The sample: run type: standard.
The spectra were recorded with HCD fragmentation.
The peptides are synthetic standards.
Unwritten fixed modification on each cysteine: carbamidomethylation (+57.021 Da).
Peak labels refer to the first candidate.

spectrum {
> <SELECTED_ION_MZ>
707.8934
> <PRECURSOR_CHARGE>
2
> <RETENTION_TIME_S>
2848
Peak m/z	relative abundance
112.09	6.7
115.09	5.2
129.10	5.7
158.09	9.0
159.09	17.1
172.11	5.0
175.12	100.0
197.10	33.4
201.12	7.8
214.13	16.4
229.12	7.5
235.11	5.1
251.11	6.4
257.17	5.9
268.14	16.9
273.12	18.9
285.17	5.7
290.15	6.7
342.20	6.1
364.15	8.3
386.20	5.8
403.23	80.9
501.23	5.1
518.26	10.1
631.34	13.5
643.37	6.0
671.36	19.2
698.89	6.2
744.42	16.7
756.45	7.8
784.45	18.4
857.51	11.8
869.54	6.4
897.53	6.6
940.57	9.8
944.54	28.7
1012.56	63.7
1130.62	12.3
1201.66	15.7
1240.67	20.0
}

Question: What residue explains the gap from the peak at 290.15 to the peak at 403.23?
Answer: The peaks are 113.08 apart, matching leucine or isoleucine (L/I) with residue mass 113.08.

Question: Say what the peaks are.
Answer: y1 +R at 175.12; y2 +D at 290.15; y3 +I at 403.23; y4 +D at 518.26; y5 +L at 631.34; y6 +L at 744.42; y7 +L at 857.51; y8 +S at 944.54; y9 +W at 1130.62; y10 +A at 1201.66; b2 +GR at 214.13; b3 +A at 285.17; b6 +WSL at 671.36; b7 +L at 784.45; b8 +L at 897.53; b9 +D at 1012.56; b11 +ID at 1240.67; y1-NH3 at 158.09; y2-NH3 at 273.12; y3-NH3 at 386.20; y4-NH3 at 501.23; b2-NH3 at 197.10; b3-NH3 at 268.14; a3 at 257.17; a6 at 643.37; a7 at 756.45; a8 at 869.54; precursor-H2O^2 at 698.89; int(SL) at 201.12; int(LD) at 229.12; int(LLD) at 342.20; immonium R-NH3 at 112.09; immonium W at 159.09

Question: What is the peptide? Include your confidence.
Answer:
1. GRAWSLLLDIDR | secure, 99%

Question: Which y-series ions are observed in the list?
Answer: y1, y2, y3, y4, y5, y6, y7, y8, y9 and y10.